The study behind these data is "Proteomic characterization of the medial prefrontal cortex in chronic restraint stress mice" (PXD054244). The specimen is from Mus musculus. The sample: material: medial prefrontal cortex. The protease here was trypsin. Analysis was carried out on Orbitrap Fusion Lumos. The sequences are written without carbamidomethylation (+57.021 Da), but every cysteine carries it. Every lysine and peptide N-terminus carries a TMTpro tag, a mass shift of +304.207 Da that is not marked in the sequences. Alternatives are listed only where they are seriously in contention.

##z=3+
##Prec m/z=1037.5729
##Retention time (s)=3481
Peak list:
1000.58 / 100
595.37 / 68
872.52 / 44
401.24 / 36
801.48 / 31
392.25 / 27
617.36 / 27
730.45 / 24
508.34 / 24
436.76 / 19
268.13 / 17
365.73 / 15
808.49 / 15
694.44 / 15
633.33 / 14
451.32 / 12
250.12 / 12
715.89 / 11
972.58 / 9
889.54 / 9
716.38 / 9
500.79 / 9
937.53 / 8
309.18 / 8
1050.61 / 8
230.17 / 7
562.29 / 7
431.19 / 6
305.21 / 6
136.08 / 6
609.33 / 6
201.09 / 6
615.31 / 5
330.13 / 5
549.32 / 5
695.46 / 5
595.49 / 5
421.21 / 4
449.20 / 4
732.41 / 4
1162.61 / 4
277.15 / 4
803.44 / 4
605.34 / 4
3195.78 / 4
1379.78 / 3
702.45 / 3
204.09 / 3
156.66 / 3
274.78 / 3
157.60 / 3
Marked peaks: 451.32 -> y1, 508.34 -> y2, 595.37 -> y3, 694.44 -> y4, 808.49 -> y5, 937.53 -> y6, 1050.61 -> y7, 392.25 -> b1, 617.36 -> b3, 730.45 -> b4, 801.48 -> b5, 872.52 -> b6, 1000.58 -> b7, 702.45 -> a4, 972.58 -> a7, 201.09 -> internal AE, 277.15 -> internal YL, 330.13 -> internal AEE, 449.20 -> internal PSTY, 562.29 -> internal PSTYL, 609.33 -> internal PQLAAQ, 633.33 -> internal PSTYLA, 136.08 -> imm(Y), 305.21 -> whole tag
Leading candidate: SPQLAAQPSTYLAVAEELENVSGK 0.99
Share of listed intensity explained: 69%; Protein: Retinol dehydrogenase 13 (Rdh13, Q8CEE7); Residues whose order the peaks leave open: P2-Q3, P8-E17